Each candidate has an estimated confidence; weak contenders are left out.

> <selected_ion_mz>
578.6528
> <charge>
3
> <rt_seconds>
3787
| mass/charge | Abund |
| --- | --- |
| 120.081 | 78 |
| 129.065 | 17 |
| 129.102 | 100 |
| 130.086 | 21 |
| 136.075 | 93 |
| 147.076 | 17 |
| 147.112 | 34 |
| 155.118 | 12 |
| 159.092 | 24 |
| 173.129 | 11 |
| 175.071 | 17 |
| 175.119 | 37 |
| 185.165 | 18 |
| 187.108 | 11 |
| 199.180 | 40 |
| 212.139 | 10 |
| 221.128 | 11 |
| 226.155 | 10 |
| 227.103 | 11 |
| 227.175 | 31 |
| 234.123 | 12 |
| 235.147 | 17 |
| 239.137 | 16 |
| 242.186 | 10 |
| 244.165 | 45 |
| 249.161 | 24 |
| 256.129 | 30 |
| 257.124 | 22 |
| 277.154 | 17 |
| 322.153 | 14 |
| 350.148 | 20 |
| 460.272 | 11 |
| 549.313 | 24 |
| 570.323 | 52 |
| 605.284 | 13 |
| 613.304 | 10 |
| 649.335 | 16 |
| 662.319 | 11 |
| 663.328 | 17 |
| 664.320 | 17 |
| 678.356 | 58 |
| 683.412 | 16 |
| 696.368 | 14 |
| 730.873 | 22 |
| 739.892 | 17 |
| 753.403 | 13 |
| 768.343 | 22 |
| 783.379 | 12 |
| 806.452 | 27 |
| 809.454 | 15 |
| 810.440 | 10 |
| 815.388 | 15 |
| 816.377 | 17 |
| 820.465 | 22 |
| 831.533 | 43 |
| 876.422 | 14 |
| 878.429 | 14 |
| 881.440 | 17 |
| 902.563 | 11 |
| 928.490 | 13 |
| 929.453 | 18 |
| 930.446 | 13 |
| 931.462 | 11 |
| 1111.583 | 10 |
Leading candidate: [Delta:H(2)C(2)]-TKELTSELKENFIR
Probability: 30%
Precursor neutral mass: 1732.937 Da
Fragment annotation: imm. F 120.08, y(1) 175.12, b(2)-NH3 239.14, y(7)^2+ 460.27, y(4) 549.31, y(5) 678.36, y(12)^2+ 739.89, y(6) 806.45, b(8) 928.49

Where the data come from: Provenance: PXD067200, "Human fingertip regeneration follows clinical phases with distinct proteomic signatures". Taxon: Homo sapiens. Sample details: material: wound fluid; clinical group: fingertip amputation wound; treatment: silicone finger cap. Protein digestion was performed with trypsin. Acquisition instrument: Q Exactive HF.